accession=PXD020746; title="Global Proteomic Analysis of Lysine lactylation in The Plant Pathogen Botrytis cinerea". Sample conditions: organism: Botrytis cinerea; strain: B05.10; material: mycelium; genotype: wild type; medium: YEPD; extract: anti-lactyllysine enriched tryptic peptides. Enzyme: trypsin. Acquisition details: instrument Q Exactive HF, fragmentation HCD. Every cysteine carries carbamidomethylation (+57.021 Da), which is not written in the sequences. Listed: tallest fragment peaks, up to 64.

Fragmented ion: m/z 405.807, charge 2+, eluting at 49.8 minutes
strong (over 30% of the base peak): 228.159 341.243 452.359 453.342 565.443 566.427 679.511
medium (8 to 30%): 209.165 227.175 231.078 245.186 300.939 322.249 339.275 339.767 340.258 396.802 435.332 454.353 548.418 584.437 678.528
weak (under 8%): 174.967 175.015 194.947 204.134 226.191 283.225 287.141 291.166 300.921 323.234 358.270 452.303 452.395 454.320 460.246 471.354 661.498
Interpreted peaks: no assignments
Peptide call: no peptide assigned